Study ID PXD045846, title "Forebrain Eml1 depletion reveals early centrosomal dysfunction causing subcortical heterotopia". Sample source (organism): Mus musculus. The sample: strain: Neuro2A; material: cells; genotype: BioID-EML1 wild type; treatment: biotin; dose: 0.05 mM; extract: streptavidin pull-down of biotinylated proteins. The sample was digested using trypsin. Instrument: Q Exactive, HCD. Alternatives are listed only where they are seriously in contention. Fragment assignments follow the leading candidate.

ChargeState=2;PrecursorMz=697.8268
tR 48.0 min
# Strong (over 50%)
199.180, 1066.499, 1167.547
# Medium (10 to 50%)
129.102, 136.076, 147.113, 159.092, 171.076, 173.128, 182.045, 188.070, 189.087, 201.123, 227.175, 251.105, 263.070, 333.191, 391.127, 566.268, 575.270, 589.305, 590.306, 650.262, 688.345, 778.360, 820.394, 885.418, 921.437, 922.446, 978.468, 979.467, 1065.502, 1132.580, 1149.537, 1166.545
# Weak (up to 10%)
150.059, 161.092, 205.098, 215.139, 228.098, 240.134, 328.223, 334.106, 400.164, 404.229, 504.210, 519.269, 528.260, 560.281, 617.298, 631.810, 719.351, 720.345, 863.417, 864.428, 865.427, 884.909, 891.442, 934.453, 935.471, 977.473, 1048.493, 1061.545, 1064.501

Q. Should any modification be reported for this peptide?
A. Yes. To be listed: oxidation on M2 and carbamidomethylation on C11.

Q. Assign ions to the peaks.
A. y1 (150.059), y2 (251.105), y6 (650.262), y7 (778.360), y8 (891.442), y10 (1061.545), y11 (1132.580), b2 (263.070), b3 (334.106), b4 (391.127), b5 (504.210), b6 (617.298)

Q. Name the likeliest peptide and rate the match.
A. DM[Oxidation]AGLLKPAAC[Carbamidomethyl]TM [firm, 99%]

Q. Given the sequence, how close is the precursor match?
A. Taking 697.8275 as the calculated m/z, the error equals -1.0 ppm.

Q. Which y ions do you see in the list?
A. y1, y2, y6, y7, y8, y10 and y11.

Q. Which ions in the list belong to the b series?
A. b2, b3, b4, b5 and b6.